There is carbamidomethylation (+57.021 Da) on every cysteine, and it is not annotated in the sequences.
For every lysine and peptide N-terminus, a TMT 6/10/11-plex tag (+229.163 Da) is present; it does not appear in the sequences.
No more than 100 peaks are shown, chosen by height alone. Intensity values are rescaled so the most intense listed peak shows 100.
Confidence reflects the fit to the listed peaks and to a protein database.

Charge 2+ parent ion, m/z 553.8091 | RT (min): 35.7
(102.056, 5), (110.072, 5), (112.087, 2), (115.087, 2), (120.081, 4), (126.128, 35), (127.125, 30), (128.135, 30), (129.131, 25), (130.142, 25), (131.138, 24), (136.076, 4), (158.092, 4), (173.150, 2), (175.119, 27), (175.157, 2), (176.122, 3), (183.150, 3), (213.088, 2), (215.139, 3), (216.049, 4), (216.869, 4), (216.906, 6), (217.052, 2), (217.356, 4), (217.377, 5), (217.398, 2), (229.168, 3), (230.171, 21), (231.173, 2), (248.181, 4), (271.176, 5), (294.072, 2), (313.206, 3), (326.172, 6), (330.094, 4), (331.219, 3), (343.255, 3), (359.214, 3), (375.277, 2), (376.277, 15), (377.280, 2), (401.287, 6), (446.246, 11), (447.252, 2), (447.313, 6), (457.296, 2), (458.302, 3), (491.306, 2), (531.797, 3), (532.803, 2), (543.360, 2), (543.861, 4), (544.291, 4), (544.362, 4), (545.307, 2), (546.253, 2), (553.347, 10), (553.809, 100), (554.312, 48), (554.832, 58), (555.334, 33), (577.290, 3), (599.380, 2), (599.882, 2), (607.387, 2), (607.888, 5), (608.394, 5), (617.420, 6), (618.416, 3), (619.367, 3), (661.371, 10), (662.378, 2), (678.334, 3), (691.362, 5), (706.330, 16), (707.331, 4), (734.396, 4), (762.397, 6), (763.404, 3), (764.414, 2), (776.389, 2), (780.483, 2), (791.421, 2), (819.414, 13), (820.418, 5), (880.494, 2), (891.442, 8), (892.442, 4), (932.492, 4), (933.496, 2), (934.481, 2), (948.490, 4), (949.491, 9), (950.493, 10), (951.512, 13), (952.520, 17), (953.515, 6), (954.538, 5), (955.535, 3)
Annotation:
- 102.056: Imm-E
- 112.087: Imm-R-NH3
- 126.128: reporter ion
- 127.125: reporter ion
- 128.135: reporter ion
- 129.131: reporter ion
- 130.142: reporter ion
- 131.138: reporter ion
- 158.092: y1-NH3
- 175.119: y1
- 176.122: y1 isotope
- 230.171: whole tag
- 231.173: whole tag isotope
- 271.176: y2-NH3
- 331.219: b1
- 401.287: y3
- 446.246: b2
- 447.252: b2 isotope
- 553.809: p 2+
- 554.312: p 2+ isotope
- 577.290: b3
- 661.371: y5
- 662.378: y5 isotope
- 678.334: a4
- 706.330: b4
- 707.331: b4 isotope
- 791.421: a5
- 819.414: b5
- 820.418: b5 isotope
- 932.492: b6
- 933.496: b6 isotope
Peptide call: TDMELLR, 0.99
Modifications: only the fixed ones
Elemental formula: C44[13C]4H84N11[15N]O15S
Explained intensity: 56%
Bonds covered: 6 of 6
Species: Rattus norvegicus
Measured neutral mass: 1105.604 Da

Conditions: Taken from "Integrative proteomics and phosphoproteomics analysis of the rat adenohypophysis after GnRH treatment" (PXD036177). The sample was sourced from Rattus norvegicus. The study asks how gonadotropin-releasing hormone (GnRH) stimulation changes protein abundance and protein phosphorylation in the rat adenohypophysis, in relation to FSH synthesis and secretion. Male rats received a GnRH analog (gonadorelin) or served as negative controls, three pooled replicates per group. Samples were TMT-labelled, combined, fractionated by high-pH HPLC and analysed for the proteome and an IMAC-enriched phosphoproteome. Sample conditions: material: adenohypophysis; multiplexed conditions: negative control and GnRH (gonadorelin) treated. Enzymatic digestion was performed using trypsin. MS/MS on Q Exactive HF, fragmentation by HCD.